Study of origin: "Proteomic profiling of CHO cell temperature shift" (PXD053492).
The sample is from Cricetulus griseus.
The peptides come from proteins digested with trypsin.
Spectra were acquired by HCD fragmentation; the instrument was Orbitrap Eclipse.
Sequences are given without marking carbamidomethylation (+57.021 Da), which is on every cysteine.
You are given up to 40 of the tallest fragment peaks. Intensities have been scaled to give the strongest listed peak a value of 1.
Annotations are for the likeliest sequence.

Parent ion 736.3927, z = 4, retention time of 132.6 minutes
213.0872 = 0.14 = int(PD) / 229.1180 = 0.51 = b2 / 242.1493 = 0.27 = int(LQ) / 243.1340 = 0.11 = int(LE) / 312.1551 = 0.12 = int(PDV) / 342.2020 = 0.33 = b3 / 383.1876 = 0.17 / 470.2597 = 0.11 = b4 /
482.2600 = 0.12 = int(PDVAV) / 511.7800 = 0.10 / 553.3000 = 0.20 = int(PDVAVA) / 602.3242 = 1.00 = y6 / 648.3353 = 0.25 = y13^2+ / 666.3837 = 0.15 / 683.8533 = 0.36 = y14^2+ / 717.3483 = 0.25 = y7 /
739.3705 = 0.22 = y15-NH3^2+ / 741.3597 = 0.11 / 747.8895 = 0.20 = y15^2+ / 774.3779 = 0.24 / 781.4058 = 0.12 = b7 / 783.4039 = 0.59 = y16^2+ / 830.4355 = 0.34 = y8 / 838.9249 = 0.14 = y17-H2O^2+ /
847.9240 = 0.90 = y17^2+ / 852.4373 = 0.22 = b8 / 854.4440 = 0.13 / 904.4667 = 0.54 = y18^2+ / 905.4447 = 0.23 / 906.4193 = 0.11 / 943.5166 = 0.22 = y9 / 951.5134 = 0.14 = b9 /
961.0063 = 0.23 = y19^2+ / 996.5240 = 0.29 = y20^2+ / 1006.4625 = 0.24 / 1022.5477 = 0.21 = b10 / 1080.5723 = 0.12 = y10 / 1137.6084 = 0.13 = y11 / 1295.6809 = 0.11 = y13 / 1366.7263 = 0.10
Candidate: DLLQPDVAVALLEAQAGTGHIIDPATSAR
Posterior probability: 99%
Other possibilities: n/a
PTMs: none; Elemental formula: C128H212N36O43; Calculated monoisotopic mass: 2941.5509 Da; Explained intensity: 84%; Cleavages seen: 19 of 28